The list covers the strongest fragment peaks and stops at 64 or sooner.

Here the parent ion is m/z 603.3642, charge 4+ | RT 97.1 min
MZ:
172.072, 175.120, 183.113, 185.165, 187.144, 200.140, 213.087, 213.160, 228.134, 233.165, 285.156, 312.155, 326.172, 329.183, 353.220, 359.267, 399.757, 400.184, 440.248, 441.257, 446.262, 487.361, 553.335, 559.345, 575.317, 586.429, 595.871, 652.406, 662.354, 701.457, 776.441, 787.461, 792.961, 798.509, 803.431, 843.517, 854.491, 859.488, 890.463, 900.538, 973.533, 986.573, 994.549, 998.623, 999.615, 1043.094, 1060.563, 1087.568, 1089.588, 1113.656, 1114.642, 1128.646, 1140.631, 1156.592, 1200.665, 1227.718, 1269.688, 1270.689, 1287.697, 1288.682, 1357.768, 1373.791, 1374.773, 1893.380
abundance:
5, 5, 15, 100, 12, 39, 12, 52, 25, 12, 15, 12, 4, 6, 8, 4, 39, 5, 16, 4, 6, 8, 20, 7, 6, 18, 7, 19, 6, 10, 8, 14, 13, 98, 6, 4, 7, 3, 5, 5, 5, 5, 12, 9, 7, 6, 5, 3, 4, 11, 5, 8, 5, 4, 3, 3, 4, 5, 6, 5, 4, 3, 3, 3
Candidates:
1) IVLNGIDLKAFLDSLPDVKIVK: 0.99
Chemical formula: C113H192N26O31
Monoisotopic mass: 2409.4247 Da
Precursor mass error: +1.2 ppm
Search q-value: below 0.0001
Organism: Mus musculus
Precursor neutral mass: 2409.428 Da
Stretches of unproven order: I1-V2, N4-D7, L8-A10, F11-L12, S14-L15, I20-K22
Annotated peaks: 172.072 (int NG) | 185.165 (a2) | 200.140 (int KA) | 213.087 (int PD) | 213.160 (b2) | 228.134 (int LN) | 285.156 (int LNG) | 312.155 (int PDV) | 326.172 (int LPD) | 359.267 (y3) | 399.757 (y7++) | 400.184 (int NGID) | 440.248 (int PDVK) | 487.361 (y4) | 553.335 (int PDVKI) | 586.429 (y5) | 652.406 (int PDVKIV) | 701.457 (y6) | 798.509 (y7) | 843.517 (y15++) | 998.623 (y9) | 1043.094 (y19++) | 1113.656 (y10) | 1373.791 (y12)

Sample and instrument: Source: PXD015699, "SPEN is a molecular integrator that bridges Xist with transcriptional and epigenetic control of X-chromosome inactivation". The sample comes from Mus musculus. Sample details: material: nuclear extract; extract: GFP-trap immunoprecipitate. Protease used: trypsin. MS/MS on Q Exactive HF-X, fragmentation by HCD.